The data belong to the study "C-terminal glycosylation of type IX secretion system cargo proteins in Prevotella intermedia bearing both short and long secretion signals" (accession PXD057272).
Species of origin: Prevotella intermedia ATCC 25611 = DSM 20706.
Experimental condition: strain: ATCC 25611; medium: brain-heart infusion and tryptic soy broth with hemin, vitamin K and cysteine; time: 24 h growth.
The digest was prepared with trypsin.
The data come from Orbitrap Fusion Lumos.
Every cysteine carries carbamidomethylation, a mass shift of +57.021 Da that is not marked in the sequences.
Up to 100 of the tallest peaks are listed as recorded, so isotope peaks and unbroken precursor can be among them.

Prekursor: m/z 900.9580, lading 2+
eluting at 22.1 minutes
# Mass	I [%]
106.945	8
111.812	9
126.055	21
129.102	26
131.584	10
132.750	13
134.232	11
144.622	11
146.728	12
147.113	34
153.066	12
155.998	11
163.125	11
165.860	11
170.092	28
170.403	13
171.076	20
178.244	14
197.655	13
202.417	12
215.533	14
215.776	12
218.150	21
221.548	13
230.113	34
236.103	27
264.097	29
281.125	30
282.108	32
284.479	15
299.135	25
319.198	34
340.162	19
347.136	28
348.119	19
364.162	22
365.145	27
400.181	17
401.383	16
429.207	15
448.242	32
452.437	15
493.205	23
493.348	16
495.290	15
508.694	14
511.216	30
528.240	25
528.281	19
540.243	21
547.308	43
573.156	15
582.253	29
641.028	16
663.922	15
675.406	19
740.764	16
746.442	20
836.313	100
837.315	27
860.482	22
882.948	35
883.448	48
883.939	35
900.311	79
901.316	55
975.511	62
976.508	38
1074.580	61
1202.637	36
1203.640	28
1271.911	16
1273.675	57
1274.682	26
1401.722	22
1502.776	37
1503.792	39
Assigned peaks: {"147.113": "y1 +K", "218.150": "y2 +A", "319.198": "y3 +T", "448.242": "y4 +E", "547.308": "y5 +V", "675.406": "y6 +K", "746.442": "y7 +A", "860.482": "y8 +N", "975.511": "y9 +D", "1074.580": "y10 +V", "1202.637": "y11 +Q", "1273.675": "y12 +A", "1401.722": "y13 +Q", "1502.776": "y14 +T", "171.076": "b1 +[+42.0106]-Q", "299.135": "b2 +Q", "400.181": "b3 +T", "528.240": "b4 +Q", "129.102": "y1-H2O", "281.125": "b2-H2O", "282.108": "b2-NH3", "511.216": "b4-NH3", "582.253": "b5-NH3", "230.113": "internal-QT", "429.207": "internal-QTQA", "976.508": "y9 isotope", "1203.640": "y11 isotope", "1274.682": "y12 isotope", "1503.792": "y14 isotope"}
Candidate sequences:
  [+42.0106]-QQTQAQVDNAKVETAK (confidence 0.60)
Observed mass: 1799.901 Da